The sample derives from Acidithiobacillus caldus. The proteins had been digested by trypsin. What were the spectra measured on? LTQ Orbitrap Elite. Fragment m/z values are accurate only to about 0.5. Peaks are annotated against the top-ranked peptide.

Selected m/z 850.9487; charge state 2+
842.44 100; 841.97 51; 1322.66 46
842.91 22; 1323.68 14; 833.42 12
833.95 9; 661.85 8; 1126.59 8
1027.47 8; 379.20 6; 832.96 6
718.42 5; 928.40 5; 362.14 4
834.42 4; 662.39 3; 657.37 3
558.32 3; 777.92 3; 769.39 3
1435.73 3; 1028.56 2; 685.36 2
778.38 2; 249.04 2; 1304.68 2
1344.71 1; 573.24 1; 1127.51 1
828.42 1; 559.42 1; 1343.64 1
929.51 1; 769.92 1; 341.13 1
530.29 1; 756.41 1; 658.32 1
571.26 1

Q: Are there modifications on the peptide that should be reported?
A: None to report.

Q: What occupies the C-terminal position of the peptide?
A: Lysine, written K.

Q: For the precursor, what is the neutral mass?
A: The expression (m/z − 1.00728) × 2 evaluates to 1699.883 Da.

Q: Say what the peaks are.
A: y3 341.13, y5 571.26, y6 685.36, y8 928.40, y9 1027.47, y10 1126.59, y12 1322.66, y12^2+ 661.85, y13 1435.73, y13^2+ 718.42, b3 379.20, y12-H2O 1304.68, b2-NH3 249.04, b3-NH3 362.14, b5-NH3 558.32, b6-NH3 657.37, b7-NH3 756.41, b12-NH3 1343.64, prec-H2O^2+ 841.97, b5-NH3 isotope 559.42, b6-NH3 isotope 658.32, y8 isotope 929.51, y9 isotope 1028.56, y10 isotope 1127.51, y12 isotope 1323.68

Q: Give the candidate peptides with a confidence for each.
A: QHIPVVVNENMVGHK
Chance of being right: 99%

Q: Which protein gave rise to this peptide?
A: Small ribosomal subunit protein uS19 (rpsS, A0A1E7YTS2), residues 56 to 70.